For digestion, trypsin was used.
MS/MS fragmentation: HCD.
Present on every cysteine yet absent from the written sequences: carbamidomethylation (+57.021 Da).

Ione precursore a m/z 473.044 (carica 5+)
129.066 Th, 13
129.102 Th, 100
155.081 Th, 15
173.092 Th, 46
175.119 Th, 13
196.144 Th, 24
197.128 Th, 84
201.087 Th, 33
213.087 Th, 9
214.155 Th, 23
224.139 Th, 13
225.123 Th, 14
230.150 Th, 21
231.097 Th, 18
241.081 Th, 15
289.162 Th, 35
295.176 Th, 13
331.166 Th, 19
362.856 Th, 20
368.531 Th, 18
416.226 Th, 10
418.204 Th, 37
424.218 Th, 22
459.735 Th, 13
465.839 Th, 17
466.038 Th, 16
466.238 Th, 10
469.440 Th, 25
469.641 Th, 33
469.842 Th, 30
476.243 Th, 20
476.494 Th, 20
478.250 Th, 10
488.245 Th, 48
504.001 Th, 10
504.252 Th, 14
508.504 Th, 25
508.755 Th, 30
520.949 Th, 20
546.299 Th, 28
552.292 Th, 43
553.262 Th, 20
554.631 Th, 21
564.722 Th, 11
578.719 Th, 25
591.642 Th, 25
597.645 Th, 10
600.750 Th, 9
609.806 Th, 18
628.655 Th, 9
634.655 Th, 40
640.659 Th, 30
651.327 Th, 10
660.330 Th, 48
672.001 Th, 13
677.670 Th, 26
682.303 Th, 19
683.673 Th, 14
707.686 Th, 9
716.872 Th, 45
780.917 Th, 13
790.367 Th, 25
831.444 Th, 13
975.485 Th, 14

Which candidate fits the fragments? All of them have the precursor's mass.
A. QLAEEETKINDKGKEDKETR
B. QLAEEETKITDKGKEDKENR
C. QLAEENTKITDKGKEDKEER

Answer: B
Ion matches (b and y): 11 for A, 22 for B and 4 for C.

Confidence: very high
Identified fragments: 173.092: internal-AE-CO, 175.119: y1, 201.087: internal-AE, 213.087: internal-ET-H2O, 214.155: a2, 224.139: b2-H2O, 225.123: b2-NH3, 230.150: internal-TK, 231.097: internal-ET, 289.162: y2, 295.176: b3-H2O, 331.166: y5^2+, 368.531: y9^3+, 418.204: y3, 424.218: b4-H2O, 459.735: y7^2+, 469.440: precursor-H2O^5+, 469.641: precursor-NH3^5+, 469.842: precursor-NH3^5+ isotope, 478.250: y12^3+, 488.245: y8^2+, 520.949: y13^3+, 546.299: y4, 552.292: y9^2+, 553.262: b5-H2O, 554.631: y14^3+, 597.645: y15^3+, 609.806: y10^2+, 640.659: y16^3+, 651.327: y11-H2O^2+, 660.330: y11^2+, 682.303: b6-H2O, 683.673: y17^3+, 716.872: y12^2+, 780.917: y13^2+, 790.367: y6, 831.444: y14^2+, 975.485: y8